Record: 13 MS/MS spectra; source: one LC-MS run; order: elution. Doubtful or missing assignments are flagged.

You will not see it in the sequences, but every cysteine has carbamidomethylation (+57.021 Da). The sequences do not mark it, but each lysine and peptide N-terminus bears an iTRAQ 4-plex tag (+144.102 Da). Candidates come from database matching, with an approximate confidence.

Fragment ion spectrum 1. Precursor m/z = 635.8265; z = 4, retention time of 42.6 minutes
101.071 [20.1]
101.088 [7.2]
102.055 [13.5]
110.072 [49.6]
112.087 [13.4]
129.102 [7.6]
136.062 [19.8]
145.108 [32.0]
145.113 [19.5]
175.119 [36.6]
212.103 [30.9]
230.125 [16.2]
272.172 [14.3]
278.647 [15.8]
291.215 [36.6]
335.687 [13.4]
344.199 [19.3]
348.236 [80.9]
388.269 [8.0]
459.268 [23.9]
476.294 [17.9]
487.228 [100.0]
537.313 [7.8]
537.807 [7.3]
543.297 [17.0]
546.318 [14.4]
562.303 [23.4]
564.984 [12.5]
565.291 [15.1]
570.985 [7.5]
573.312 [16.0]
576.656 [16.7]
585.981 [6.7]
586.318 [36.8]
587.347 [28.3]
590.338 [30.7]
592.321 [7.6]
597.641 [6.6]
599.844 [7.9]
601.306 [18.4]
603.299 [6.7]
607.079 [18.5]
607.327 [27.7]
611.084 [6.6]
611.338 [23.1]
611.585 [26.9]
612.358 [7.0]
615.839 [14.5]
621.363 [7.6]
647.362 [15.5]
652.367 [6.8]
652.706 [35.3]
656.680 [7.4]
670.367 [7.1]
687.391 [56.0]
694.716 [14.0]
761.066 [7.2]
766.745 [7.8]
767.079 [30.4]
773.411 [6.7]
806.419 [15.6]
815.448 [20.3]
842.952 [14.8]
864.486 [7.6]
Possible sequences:
1) SEGS[+79.9663]PNQGKKAEGAPNQGK: 0.80
2) S[+79.9663]EGSPNQGKKAEGAPNQGK: 0.10
Same sequence; the site is what is uncertain.
Annotation (first sequence): y1 = 291.215; y2 = 348.236; y3 = 476.294; y4 = 590.338; y5 = 687.391; y5^2 = 344.199; y7 = 815.448; y15^3 = 652.706; y3-17 = 459.268; y4-17 = 573.312; y5-17 = 670.367; y5-17^2 = 335.687; y13-17^2 = 864.486; b4-98 = 487.228; b13-98^2 = 842.952; parent-98^4 = 611.338; imm. Q = 101.071; imm. E = 102.055; whole tag = 145.108; parent-98^4+i = 611.585

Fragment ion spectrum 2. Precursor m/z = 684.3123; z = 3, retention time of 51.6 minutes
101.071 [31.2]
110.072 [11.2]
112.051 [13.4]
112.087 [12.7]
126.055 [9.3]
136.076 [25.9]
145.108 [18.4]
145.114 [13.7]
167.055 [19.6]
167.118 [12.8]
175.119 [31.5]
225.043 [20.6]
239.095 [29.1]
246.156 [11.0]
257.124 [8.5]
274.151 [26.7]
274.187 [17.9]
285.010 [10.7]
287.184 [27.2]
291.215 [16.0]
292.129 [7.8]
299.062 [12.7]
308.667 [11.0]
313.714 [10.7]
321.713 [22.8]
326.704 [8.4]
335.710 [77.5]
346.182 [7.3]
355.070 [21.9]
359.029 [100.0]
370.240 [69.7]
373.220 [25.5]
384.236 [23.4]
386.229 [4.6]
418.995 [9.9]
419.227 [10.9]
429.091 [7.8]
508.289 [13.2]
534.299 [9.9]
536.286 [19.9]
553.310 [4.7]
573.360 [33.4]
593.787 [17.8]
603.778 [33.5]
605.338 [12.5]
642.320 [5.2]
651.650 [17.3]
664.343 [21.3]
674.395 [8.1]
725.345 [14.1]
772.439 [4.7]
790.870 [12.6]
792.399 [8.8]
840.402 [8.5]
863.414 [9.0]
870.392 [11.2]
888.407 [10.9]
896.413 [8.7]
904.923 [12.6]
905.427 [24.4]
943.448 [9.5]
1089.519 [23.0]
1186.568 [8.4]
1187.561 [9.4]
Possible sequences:
1) EVYQQQQYGS[+79.9663]GGRGNR: 0.99
Elemental formula: C79[13C]3H128N28[15N]O31P; Precursor error: +0.5 ppm; Explained intensity: 28%; Bonds covered: 8 of 15
Annotation: y1 = 175.119; y3 = 346.182; y6^2 = 308.667; b1 = 274.151; b2 = 373.220; b3 = 536.286; b4 = 664.343; b5 = 792.399; y9-98 = 905.427; y14-98^2 = 790.870; y15-98^2 = 840.402; a1 = 246.156; a3 = 508.289; parent-98^3 = 651.650; imm. Q = 101.071; imm. R-17 = 112.087; imm. Y = 136.076; whole tag = 145.108

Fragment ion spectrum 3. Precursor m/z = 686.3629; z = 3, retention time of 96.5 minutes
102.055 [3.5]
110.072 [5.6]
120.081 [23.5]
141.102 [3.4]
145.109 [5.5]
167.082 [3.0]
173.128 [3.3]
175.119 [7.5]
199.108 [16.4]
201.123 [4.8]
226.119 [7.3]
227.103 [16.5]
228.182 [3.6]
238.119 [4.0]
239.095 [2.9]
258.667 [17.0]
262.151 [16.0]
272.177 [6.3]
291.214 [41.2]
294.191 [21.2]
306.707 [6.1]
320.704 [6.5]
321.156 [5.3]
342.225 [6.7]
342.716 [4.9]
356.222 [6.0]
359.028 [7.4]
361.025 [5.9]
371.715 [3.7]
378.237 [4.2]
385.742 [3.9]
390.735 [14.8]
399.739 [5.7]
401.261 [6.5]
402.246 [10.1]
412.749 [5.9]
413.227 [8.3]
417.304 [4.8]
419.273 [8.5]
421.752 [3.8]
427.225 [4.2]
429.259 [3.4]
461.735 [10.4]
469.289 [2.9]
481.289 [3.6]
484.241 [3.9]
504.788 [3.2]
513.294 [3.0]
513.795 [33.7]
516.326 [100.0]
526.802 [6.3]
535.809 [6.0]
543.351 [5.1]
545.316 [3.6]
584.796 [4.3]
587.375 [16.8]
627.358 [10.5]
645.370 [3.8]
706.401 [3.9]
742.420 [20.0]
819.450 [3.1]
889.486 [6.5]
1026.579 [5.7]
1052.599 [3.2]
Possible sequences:
1) KTS[+79.9663]PASLDFPEPQK: 0.90
2) KT[+79.9663]SPASLDFPEPQK: 0.05
Same sequence; the site is what is uncertain.
Elemental formula: C81[13C]9H146N20[15N]3O29P; Precursor error: +3.0 ppm; Explained intensity: 65%; Bonds covered: 8 of 13
Annotation (first sequence): y1 = 291.214; y2 = 419.273; y3 = 516.326; y3^2 = 258.667; y4 = 645.370; y5 = 742.420; y5^2 = 371.715; y6 = 889.486; b1 = 417.304; b5^2 = 427.225; b8^2 = 584.796; y2-18 = 401.261; y2-17 = 402.246; y4-18 = 627.358; b3-98 = 587.375; b3-98^2 = 294.191; b4-98^2 = 342.716; b5-98^2 = 378.237; b6-98^2 = 421.752; b6-18^2 = 461.735; b8-98^2 = 535.809; internal-SL-28 = 173.128; internal-PE-28 = 199.108; internal-SL = 201.123; internal-PQ = 226.119; internal-PE = 227.103; internal-PASLD = 484.241; imm. E = 102.055; imm. F = 120.081; whole tag = 145.109

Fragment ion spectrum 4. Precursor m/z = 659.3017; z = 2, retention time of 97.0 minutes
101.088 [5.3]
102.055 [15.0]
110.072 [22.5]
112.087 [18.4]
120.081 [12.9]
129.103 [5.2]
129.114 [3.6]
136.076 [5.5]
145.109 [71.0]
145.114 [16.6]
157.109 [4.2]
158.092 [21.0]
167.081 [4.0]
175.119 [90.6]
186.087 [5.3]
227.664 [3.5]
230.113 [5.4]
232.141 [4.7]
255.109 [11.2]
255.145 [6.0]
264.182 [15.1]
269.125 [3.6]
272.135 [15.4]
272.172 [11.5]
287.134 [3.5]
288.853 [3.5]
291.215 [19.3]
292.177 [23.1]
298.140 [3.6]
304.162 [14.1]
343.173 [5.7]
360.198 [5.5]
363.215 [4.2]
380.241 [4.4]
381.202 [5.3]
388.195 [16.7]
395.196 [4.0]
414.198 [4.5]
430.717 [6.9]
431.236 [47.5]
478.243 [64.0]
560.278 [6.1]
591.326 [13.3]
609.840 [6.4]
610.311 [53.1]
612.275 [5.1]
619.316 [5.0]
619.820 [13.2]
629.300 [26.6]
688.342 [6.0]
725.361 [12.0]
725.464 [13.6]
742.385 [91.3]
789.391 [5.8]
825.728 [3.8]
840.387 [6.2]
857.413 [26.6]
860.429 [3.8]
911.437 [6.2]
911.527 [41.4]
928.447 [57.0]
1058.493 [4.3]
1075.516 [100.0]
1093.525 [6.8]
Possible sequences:
1) FADLS[+79.9663]EAANR: 0.99
Elemental formula: C50[13C]3H85N15[15N]O21P; Precursor error: +0.4 ppm; Explained intensity: 63%; Bonds covered: 8 of 9
Annotation: y1 = 175.119; y3 = 360.198; y4 = 431.236; y5 = 560.278; b1 = 292.177; b2 = 363.215; b3 = 478.243; b4 = 591.326; y1-18 = 157.109; y1-17 = 158.092; y2-17 = 272.135; y3-17 = 343.173; y6-98 = 629.300; y7-98 = 742.385; y8-98 = 857.413; y9-98 = 928.447; b6-98 = 789.391; b7-98 = 860.429; a1 = 264.182; parent-98^2 = 610.311; internal-AN = 186.087; imm. E = 102.055; imm. R-17 = 112.087; imm. F = 120.081; imm. R = 129.114; whole tag = 145.109

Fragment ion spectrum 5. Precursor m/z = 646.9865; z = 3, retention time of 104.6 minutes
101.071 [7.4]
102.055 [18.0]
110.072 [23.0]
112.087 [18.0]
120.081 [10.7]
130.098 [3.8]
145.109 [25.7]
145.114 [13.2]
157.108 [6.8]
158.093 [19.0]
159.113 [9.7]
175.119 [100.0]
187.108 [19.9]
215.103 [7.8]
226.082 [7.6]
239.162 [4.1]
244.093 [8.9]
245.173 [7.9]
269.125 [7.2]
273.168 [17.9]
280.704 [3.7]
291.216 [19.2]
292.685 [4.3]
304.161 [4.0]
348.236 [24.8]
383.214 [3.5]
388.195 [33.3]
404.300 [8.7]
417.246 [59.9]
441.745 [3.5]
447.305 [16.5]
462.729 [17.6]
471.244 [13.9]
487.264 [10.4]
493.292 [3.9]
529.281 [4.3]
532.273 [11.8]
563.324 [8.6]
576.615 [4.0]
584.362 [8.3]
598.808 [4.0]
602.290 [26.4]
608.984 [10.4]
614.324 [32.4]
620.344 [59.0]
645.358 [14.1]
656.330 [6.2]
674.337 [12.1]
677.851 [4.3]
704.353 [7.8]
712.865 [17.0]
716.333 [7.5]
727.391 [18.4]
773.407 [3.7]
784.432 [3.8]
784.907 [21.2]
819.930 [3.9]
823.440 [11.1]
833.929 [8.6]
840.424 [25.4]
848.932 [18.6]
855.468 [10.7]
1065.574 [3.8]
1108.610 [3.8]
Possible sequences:
1) QDVDNAS[+79.9663]LARLDLER: 0.99
Elemental formula: C74[13C]3H132N24[15N]O31P; Precursor error: +2.4 ppm; Explained intensity: 66%; Bonds covered: 11 of 14
Annotation: y1 = 175.119; y2 = 304.161; y3 = 417.246; y4 = 532.273; y5 = 645.358; y8^2 = 493.292; b1 = 273.168; b2 = 388.195; b3 = 487.264; b4 = 602.290; b5 = 716.333; y1-18 = 157.108; y1-17 = 158.093; y6-17 = 784.432; y7-17 = 855.468; y10-98^2 = 563.324; y11-98^2 = 620.344; y12-98^2 = 677.851; y13-98^2 = 727.391; y14-98^2 = 784.907; b10-98^2 = 598.808; b12-98^2 = 712.865; b14-98^2 = 833.929; a1 = 245.173; parent-98^3 = 614.324; internal-DV-28 = 187.108; internal-DV = 215.103; internal-LDLE = 471.244; imm. Q = 101.071; imm. E = 102.055; imm. R-17 = 112.087; whole tag = 145.109

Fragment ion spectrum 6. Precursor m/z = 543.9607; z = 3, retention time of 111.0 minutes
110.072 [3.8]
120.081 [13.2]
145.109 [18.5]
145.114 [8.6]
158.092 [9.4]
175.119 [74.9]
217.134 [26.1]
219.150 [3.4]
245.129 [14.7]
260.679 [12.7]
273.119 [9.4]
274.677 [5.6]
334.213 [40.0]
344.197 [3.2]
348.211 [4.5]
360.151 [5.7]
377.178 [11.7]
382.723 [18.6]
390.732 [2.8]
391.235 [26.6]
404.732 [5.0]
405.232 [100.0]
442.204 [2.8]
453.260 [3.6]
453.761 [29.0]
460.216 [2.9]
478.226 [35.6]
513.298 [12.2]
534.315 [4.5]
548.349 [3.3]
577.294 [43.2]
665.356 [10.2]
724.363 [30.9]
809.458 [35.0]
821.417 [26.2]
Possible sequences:
1) MKFNPFVTSDR: 0.99
Elemental formula: C68[13C]6H116N18[15N]2O19S; Precursor error: +0.9 ppm; Explained intensity: 77%; Bonds covered: 8 of 10
Annotation: y1 = 175.119; y3 = 377.178; y4 = 478.226; y5 = 577.294; y6 = 724.363; y7 = 821.417; b2 = 548.349; b2^2 = 274.677; b3^2 = 348.211; b4 = 809.458; b4^2 = 405.232; b5^2 = 453.761; y1-17 = 158.092; y2-17 = 273.119; y3-17 = 360.151; y4-18 = 460.216; internal-PF-28 = 217.134; internal-PF = 245.129; internal-PFV = 344.197; internal-KFN = 534.315; imm. F = 120.081; whole tag = 145.109

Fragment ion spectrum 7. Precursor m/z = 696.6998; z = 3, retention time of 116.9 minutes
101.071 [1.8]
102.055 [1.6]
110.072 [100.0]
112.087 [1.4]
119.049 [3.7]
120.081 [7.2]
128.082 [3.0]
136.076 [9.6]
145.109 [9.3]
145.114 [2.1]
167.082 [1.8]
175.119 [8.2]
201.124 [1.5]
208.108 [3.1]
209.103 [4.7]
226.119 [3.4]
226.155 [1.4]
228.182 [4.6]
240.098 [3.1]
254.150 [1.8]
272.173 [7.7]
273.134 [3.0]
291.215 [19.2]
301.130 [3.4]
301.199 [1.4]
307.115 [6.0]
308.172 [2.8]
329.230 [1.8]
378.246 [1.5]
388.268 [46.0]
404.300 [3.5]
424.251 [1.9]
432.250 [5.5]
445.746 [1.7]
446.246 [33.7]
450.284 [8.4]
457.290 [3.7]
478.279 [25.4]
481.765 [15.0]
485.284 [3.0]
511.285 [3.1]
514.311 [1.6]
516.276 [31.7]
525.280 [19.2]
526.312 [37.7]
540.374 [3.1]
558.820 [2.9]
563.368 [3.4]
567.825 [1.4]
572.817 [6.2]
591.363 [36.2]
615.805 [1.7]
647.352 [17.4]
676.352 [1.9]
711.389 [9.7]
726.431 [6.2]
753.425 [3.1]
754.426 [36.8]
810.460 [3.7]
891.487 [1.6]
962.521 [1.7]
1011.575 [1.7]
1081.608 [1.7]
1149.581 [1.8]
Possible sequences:
1) YGLIYHASLVGQSS[+79.9663]PK: 0.55
2) YGLIYHAS[+79.9663]LVGQSSPK: 0.35
3) YGLIYHASLVGQS[+79.9663]SPK: 0.10
Same sequence; the site is what is uncertain.
Annotation (first sequence): y1 = 291.215; y2 = 388.268; b1 = 308.172; b3 = 478.279; b4 = 591.363; b5 = 754.426; b6 = 891.487; b6^2 = 446.246; b7 = 962.521; b7^2 = 481.765; b8^2 = 525.280; y3-98 = 457.290; b8-18^2 = 516.276; b9-18^2 = 572.817; a3 = 450.284; a4 = 563.368; a5 = 726.431; internal-SL = 201.124; internal-HA = 209.103; internal-YH-28 = 273.134; internal-YH = 301.130; imm. Q = 101.071; imm. H = 110.072; imm. Y = 136.076; whole tag = 145.109

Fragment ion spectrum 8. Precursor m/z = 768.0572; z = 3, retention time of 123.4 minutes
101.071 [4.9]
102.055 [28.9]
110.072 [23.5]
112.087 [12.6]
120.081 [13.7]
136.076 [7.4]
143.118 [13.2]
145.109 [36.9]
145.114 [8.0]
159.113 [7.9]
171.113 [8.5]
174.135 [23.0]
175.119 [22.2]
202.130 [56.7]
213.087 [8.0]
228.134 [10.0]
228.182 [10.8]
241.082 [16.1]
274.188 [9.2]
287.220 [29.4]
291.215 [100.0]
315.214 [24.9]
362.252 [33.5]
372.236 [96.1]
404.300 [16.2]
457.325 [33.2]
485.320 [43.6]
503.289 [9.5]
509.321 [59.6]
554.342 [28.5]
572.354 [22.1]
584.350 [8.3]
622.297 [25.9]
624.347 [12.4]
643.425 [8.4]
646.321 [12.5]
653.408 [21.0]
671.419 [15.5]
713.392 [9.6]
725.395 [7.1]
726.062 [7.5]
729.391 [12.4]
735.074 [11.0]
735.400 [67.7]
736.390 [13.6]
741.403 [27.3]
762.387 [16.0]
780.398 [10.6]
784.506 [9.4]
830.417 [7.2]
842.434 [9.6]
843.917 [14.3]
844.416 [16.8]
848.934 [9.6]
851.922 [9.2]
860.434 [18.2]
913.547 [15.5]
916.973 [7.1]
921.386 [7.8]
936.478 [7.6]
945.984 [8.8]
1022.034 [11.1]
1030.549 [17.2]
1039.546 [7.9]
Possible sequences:
1) GLGISVLEMSHRSS[+79.9663]DFAK: 0.55
2) GLGISVLEMSHRS[+79.9663]SDFAK: 0.30
3) GLGISVLEMS[+79.9663]HRSSDFAK: 0.15
Same sequence; the site is what is uncertain.
Annotation (first sequence): y1 = 291.215; y2 = 362.252; y3 = 509.321; y4 = 624.347; b1 = 202.130; b2 = 315.214; b3 = 372.236; b4 = 485.320; b5 = 572.354; b6 = 671.419; b7 = 784.506; b8 = 913.547; y1-17 = 274.188; y6-98 = 780.398; y10-98^2 = 646.321; y14-98^2 = 860.434; y15-98^2 = 916.973; b5-18 = 554.342; b6-18 = 653.408; a1 = 174.135; a2 = 287.220; a4 = 457.325; a6 = 643.425; parent-98^3 = 735.400; internal-LG-28 = 143.118; internal-LG = 171.113; imm. E = 102.055; imm. H = 110.072; imm. R-17 = 112.087; imm. F = 120.081; whole tag = 145.109

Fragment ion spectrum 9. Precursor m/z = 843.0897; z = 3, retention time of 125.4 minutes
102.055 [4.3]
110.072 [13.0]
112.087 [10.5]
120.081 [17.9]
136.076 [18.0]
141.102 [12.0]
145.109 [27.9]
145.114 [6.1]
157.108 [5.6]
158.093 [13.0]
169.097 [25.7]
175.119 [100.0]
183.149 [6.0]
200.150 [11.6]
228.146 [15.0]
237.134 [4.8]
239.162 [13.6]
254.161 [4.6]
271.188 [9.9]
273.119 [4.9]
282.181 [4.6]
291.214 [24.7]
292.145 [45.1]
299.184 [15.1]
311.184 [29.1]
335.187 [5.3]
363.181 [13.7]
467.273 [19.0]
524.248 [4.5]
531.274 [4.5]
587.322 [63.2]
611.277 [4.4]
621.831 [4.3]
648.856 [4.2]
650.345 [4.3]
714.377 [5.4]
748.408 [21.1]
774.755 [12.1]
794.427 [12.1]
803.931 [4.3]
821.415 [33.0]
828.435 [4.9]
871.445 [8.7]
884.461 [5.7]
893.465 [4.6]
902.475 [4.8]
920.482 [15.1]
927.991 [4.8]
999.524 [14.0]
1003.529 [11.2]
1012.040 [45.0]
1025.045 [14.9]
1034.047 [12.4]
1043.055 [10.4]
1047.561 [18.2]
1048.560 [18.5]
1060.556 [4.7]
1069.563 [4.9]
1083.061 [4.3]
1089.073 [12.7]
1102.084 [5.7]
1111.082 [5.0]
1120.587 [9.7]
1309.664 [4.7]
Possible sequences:
1) M[+15.9949]APALSGANLTS[+79.9663]PRVPLSAYDR: 0.85
2) M[+15.9949]APALS[+79.9663]GANLTSPRVPLSAYDR: 0.10
Same sequence; the site is what is uncertain.
Elemental formula: C103[13C]3H176N30[15N]O36PS; Precursor error: +1.9 ppm; Explained intensity: 48%; Bonds covered: 9 of 21
Annotation (first sequence): y1 = 175.119; y4 = 524.248; y5 = 611.277; y7 = 821.415; y8 = 920.482; y10^2 = 587.322; b1 = 292.145; b2 = 363.181; b4 = 531.274; y1-18 = 157.108; y1-17 = 158.093; y2-17 = 273.119; y8-18 = 902.475; y11-98^2 = 621.831; y17-98^2 = 893.465; y20-98^2 = 1034.047; b2-64 = 299.184; b4-64 = 467.273; a2 = 335.187; internal-PAL = 282.181; imm. R-17 = 112.087; imm. Y = 136.076; whole tag = 145.109

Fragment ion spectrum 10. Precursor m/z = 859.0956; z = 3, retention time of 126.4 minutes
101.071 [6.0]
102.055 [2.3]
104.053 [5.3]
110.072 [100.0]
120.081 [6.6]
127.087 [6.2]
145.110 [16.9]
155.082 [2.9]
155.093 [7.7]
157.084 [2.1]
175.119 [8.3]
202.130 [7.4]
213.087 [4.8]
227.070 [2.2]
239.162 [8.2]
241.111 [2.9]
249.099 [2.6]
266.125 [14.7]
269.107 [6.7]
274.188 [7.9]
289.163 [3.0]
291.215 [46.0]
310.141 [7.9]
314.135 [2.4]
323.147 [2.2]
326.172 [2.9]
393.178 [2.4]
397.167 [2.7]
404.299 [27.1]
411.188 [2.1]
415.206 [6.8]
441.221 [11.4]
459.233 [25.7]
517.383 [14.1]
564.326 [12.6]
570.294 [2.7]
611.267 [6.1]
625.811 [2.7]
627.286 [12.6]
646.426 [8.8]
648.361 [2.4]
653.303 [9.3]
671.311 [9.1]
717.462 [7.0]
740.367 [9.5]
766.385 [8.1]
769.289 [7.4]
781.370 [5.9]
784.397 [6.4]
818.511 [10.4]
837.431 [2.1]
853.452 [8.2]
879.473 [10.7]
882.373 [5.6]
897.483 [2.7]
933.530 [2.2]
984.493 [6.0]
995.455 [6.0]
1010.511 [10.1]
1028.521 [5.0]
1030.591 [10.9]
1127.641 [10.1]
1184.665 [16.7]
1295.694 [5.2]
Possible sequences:
1) GSTS[+79.9663]PDLLMHQGPPDTAEIIK: 0.80
2) GST[+79.9663]SPDLLMHQGPPDTAEIIK: 0.20
Same sequence; the site is what is uncertain.
Annotation (first sequence): y1 = 291.215; y2 = 404.299; y3 = 517.383; y4 = 646.426; y5 = 717.462; y6 = 818.511; y7 = 933.530; y8 = 1030.591; y9 = 1127.641; y9^2 = 564.326; y10 = 1184.665; b1 = 202.130; b2 = 289.163; b6 = 769.289; b7 = 882.373; b8 = 995.455; y1-17 = 274.188; y11-17 = 1295.694; b4-98 = 459.233; b6-98 = 671.311; b7-98 = 784.397; b8-98 = 897.483; b9-98 = 1028.521; internal-GP-28 = 127.087; internal-GP = 155.082; internal-PD = 213.087; internal-MH-28 = 241.111; internal-HQ = 266.125; internal-MH = 269.107; internal-PPD = 310.141; internal-PDT = 314.135; internal-HQG = 323.147; internal-PDL = 326.172; internal-MHQ = 397.167; internal-PPDT = 411.188; internal-PDLLM = 570.294; internal-PPDTAE = 611.267; imm. Q = 101.071; imm. E = 102.055; imm. M = 104.053; imm. H = 110.072; whole tag = 145.110

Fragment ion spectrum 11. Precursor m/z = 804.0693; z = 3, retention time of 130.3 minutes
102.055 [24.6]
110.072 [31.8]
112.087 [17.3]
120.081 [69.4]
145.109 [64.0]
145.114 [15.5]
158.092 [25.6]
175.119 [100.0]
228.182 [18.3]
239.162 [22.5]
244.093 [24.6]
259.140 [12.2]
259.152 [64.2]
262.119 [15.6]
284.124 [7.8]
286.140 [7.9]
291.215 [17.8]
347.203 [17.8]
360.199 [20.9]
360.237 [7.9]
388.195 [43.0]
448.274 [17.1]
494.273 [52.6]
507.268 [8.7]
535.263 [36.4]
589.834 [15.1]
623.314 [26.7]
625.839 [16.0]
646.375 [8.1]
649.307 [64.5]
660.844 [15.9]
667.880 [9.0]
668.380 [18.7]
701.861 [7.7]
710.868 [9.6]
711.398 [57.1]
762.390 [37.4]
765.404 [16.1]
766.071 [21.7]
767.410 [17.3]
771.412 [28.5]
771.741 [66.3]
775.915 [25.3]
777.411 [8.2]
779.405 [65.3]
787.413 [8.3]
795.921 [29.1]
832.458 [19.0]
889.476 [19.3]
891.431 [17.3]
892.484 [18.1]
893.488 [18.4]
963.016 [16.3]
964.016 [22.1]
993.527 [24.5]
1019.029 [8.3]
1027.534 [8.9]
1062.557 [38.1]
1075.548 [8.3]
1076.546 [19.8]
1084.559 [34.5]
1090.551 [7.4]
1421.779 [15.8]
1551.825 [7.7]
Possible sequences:
1) NEFNLESKS[+79.9663]TIGVEFATR: 0.80
2) NEFNLESKST[+79.9663]IGVEFATR: 0.15
Same sequence; the site is what is uncertain.
Annotation (first sequence): y1 = 175.119; y3 = 347.203; y4 = 494.273; y5 = 623.314; y7 = 779.405; y8 = 892.484; b1 = 259.152; b2 = 388.195; b3 = 535.263; b4 = 649.307; b5 = 762.390; b6 = 891.431; b8^2 = 625.839; y1-17 = 158.092; y2-17 = 259.140; y10-98 = 1062.557; y11-98^2 = 667.880; y12-98 = 1421.779; y12-98^2 = 711.398; y13-98^2 = 775.915; y14-98^2 = 832.458; y15-98^2 = 889.476; y16-98^2 = 963.016; y17-98^2 = 1027.534; b10-98^2 = 710.868; b11-98^2 = 767.410; b12-98^2 = 795.921; b16-98^2 = 1019.029; a2 = 360.199; a3 = 507.268; parent-98^3 = 771.412; internal-FN = 262.119; internal-GVE = 286.140; internal-SK = 360.237; imm. E = 102.055; imm. R-17 = 112.087; imm. F = 120.081; whole tag = 145.109; parent-98^3+i = 771.741; y8+i = 893.488

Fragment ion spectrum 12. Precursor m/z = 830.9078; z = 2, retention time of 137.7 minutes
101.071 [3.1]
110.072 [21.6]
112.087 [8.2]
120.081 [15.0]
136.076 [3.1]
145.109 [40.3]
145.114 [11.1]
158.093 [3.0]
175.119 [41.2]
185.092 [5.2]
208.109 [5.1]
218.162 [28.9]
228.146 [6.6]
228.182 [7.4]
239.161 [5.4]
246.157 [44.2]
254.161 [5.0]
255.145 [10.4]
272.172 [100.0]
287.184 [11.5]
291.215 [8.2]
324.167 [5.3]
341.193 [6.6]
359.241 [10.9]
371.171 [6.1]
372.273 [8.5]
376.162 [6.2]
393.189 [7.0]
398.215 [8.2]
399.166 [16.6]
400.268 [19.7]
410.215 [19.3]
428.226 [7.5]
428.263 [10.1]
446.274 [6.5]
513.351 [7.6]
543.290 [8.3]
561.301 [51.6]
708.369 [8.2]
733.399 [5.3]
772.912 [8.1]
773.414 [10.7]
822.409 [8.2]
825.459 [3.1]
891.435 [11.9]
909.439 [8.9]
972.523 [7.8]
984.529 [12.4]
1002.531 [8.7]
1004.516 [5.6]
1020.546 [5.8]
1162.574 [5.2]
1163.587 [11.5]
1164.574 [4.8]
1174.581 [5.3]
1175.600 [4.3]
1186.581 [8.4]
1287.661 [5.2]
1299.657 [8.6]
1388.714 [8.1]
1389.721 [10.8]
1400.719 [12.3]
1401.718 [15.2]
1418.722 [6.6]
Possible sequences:
1) TLSDFNSLISS[+79.9663]PR: 0.95
Elemental formula: C66[13C]3H114N18[15N]O26P; Precursor error: +1.2 ppm; Explained intensity: 58%; Bonds covered: 9 of 12
Annotation: y1 = 175.119; y2 = 272.172; b1 = 246.157; b2 = 359.241; b3 = 446.274; b4 = 561.301; b5 = 708.369; b6 = 822.409; b7 = 909.439; y1-17 = 158.093; y2-18 = 254.161; y2-17 = 255.145; y3-98 = 341.193; y4-98 = 428.226; y9-98 = 1002.531; b3-18 = 428.263; b4-18 = 543.290; b7-18 = 891.435; b8-18 = 1004.516; b12-98 = 1388.714; a1 = 218.162; imm. R-17 = 112.087; imm. F = 120.081; whole tag = 145.109; b12-98+i = 1389.721

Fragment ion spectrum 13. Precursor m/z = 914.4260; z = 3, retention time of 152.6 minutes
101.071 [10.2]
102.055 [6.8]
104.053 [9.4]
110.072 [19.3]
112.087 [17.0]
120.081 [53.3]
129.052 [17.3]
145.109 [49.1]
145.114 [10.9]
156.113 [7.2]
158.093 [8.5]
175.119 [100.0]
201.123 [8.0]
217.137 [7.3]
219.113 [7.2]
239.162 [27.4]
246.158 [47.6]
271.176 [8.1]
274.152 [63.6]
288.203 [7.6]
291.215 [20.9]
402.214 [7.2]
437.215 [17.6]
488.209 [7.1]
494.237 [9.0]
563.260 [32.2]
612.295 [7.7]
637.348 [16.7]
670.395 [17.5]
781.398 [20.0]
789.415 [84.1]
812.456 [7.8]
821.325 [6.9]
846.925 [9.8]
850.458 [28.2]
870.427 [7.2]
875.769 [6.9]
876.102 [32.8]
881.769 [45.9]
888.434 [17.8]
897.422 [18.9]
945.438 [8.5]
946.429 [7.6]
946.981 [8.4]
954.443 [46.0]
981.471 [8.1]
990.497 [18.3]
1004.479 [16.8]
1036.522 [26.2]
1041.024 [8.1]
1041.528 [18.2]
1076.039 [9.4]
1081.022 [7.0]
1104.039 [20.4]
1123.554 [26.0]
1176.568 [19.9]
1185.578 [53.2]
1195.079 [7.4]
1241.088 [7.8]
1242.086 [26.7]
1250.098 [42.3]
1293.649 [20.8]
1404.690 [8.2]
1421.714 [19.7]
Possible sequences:
1) EYGS[+79.9663]TSSIDRQGLSGENVFAMLR: 0.90
2) EYGST[+79.9663]SSIDRQGLSGENVFAMLR: 0.05
Same sequence; the site is what is uncertain.
Elemental formula: C110[13C]3H182N32[15N]O42PS; Precursor error: -3.2 ppm; Explained intensity: 70%; Bonds covered: 16 of 22
Annotation (first sequence): y1 = 175.119; y2 = 288.203; y5 = 637.348; y7 = 850.458; y9 = 1036.522; y10 = 1123.554; y12 = 1293.649; y13 = 1421.714; y14^2 = 789.415; y15^2 = 846.925; y17^2 = 946.981; y18^2 = 990.497; y19^2 = 1041.024; b1 = 274.152; b2 = 437.215; b3 = 494.237; y1-17 = 158.093; y2-17 = 271.176; y3-17 = 402.214; y13-17 = 1404.690; y21-98^2 = 1104.039; y22-98^2 = 1185.578; b4-98 = 563.260; b16-98^2 = 897.422; b17-98^2 = 954.443; a1 = 246.158; parent-98^3 = 881.769; internal-SI = 201.123; internal-FA = 219.113; imm. Q = 101.071; imm. E = 102.055; imm. M = 104.053; imm. R-17 = 112.087; imm. F = 120.081; whole tag = 145.109; y19^2+i = 1041.528

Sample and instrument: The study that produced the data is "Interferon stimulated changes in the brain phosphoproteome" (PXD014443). The sample was prepared from Mus musculus. Urea/thiourea lysis, reduction/alkylation, trypsin digestion, 4-plex iTRAQ labelling, phosphopeptide enrichment into single, multi and non-phosphorylated pools, offline HILIC fractionation (10 fractions), DDA on Q Exactive Plus. Sample conditions: material: primary astrocytes; extract: singly phosphorylated peptides; fraction: 2. The sample was digested using trypsin.